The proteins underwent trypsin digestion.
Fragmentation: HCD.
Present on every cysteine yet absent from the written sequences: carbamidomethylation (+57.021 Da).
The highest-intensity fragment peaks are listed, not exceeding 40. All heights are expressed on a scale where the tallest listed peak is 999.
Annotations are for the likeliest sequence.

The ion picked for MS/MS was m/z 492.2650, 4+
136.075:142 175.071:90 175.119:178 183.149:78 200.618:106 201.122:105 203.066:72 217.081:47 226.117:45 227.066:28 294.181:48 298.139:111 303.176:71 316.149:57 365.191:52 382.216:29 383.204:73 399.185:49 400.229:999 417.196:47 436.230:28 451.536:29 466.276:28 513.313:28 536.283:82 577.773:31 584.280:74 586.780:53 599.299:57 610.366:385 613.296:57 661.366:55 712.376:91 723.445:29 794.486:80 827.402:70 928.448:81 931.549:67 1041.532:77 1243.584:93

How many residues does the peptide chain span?
A total of 17 residues.

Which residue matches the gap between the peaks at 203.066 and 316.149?
Measured gap 113.083 versus residue mass 113.084: a match to leucine or isoleucine (L/I).

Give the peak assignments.
y1 +R	175.119
y2 +Q	303.176
y3 +P	400.229
y3^2	200.618
y4 +L	513.313
y5 +P	610.366
y6 +I	723.445
y7 +A	794.486
y8 +H	931.549
y8^2	466.276
y11^2 +YVQ	661.366
b2 +DS	203.066
b3 +L	316.149
b4 +T	417.196
b10^2	586.780
b11 +A	1243.584
y3-H2O	382.216
y3-NH3	383.204
b3-H2O	298.139
b4-H2O	399.185
b10-H2O^2	577.773
b11-H2O^2	613.296
a2	175.071
internal-SL	201.122
internal-TD	217.081
internal-PQ	226.117
internal-VQH	365.191
internal-VQHA	436.230
immonium Y	136.075

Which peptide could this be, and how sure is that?
* DSLTDLYVQHAIPLPQR: 0.99

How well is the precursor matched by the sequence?
Taking 492.2653 as the calculated m/z, the error equals -0.5 ppm.

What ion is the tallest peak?
Assignment for m/z 400.229: y3, i.e. the last 3 residues (PQR), charge 1+.

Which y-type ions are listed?
y1, y2, y3, y4, y5, y6, y7, y8 and y11.